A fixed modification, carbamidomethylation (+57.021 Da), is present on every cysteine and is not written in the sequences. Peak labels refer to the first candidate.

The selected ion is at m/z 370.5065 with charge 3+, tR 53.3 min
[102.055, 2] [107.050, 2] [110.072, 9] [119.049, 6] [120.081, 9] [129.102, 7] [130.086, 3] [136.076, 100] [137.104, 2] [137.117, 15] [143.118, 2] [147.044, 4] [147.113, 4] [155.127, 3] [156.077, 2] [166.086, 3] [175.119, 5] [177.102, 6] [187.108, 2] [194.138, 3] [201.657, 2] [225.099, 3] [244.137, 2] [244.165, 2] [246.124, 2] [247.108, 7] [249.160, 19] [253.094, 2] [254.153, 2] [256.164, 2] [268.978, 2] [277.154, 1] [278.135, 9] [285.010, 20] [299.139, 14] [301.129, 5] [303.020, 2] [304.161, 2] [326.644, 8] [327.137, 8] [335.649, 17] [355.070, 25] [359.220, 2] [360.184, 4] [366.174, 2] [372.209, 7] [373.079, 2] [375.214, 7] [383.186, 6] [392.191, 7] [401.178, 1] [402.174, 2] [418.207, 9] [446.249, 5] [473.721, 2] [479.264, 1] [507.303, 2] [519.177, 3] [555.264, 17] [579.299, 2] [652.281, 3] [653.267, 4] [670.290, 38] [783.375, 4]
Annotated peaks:
- y1 +R, 175.12
- y2 +E, 304.16
- y3 +N, 418.21
- y4 +H, 555.26
- y4(2+), 278.14
- y5 +N[+0.9840], 670.29
- y5(2+), 335.65
- y6 +I, 783.38
- y6(2+), 392.19
- y7(2+) +Y, 473.72
- b2 +YY, 327.14
- y3-NH3, 401.18
- y5-H2O, 652.28
- y5-NH3, 653.27
- y5-H2O(2+), 326.64
- y6-H2O(2+), 383.19
- a2, 299.14
- internal-N[+0.9840]H-CO, 225.10
- internal-YI-CO, 249.16
- internal-N[+0.9840]H, 253.09
- internal-YI, 277.15
- imm(E), 102.06
- imm(H), 110.07
- imm(Y), 136.08
Likeliest peptide: YYIN[+0.9840]HNER [very strong]
Modifications: deamidation on N4
Molecular formula: C49H68N14O16
Precursor error: +3.5 ppm
Backbone bonds with an ion: 7 of 7
From protein: Pleckstrin homology domain-containing family A member 5 (PLEKHA5, Q9HAU0)
Position in protein: 73-80
Species: Homo sapiens
Neutral mass: 1108.498 Da

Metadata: Sample: Homo sapiens. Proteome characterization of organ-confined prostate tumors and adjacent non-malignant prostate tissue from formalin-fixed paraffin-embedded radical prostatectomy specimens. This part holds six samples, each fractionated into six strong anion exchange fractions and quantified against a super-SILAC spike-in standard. Sample details: material: prostate tissue, FFPE radical prostatectomy; extract: whole cell protein extract, FASP digest; method: super-SILAC spike-in, SAX fractionation, Q Exactive. Proteolysis: trypsin. How were the ions fragmented? By HCD.